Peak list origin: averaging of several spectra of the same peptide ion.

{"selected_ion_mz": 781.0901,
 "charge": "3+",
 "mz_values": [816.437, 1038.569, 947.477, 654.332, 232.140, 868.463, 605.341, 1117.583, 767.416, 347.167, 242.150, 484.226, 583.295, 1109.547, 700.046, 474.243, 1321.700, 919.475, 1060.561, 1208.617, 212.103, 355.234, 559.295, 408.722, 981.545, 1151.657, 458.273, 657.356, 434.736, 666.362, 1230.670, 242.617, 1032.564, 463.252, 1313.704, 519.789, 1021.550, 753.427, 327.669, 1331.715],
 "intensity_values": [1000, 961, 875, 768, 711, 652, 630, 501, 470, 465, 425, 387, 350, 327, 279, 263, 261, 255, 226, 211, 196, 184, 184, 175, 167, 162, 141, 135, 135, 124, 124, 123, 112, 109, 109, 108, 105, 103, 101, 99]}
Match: SRRSTIFPNMIGLTIAVHN[+0.9840]GR (prob. 99%)
Modified residues: deamidation on N19
Bond coverage: 11 of 20
Protein: Small ribosomal subunit protein uS19 (rpsS, P0A7U3)
Residues: 35-55
Species: Escherichia coli
Fragment assignments:
- internal-PN, 212.10
- y2+, 232.14
- y4++, 242.62
- y6++, 327.67
- y3+, 347.17
- y8++, 434.74
- internal-RSTI, 458.27
- y4+, 484.23
- y10++, 519.79
- y5+, 583.30
- y6+, 654.33
- y19+++, 700.05
- y7+, 767.42
- y8+, 868.46
- y9+, 981.55
- y10-NH3+, 1021.55
- y10+, 1038.57
- y11+, 1151.66

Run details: The sample was taken from Escherichia coli. Fragmentation mode: HCD.